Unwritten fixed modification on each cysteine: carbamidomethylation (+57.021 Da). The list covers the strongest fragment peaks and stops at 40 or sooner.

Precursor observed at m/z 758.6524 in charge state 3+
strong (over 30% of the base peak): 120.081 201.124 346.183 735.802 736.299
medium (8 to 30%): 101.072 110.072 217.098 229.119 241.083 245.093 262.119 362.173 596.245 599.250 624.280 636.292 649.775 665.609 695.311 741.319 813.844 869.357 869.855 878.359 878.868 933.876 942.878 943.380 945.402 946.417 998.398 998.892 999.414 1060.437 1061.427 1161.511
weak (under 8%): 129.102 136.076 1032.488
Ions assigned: immonium Q 101.072, immonium H 110.072, immonium F 120.081, immonium Y 136.076, b2-NH3+ 245.093, b2+ 262.119, y3+ 346.183, y10++ 599.250, y5+ 624.280, y11++ 649.775, y6+ 695.311, y13++ 735.802, y13++ isotope 736.299, y15++ 813.844, y16-H2O++ 869.357, y16-NH3++ 869.855, y16++ 878.359, y16++ isotope 878.868, y17-H2O++ 933.876, y17++ 942.878, y17++ isotope 943.380, y8+ 945.402, y18-NH3++ 998.398, y18-NH3++ isotope 998.892, y9+ 1060.437
Peptide: FNQEEGVGDTHN(+0.98)SYAYDGNR [very strong]
Elemental formula: C95H132N28O38
Share of listed intensity explained: 73%
Protein match: E3 ubiquitin-protein ligase RNF123 (RNF123, Q5XPI4)
Residues: 158-177
Order not shown by the fragments: F1-N2, G6-V7, G8-D9, S13-Y14, Y16-D17, G18-R20

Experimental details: This sample is of Homo sapiens origin. The sample: method: Q Exactive, LC-MS/MS. The protease here was trypsin. Peptide fragmentation: HCD.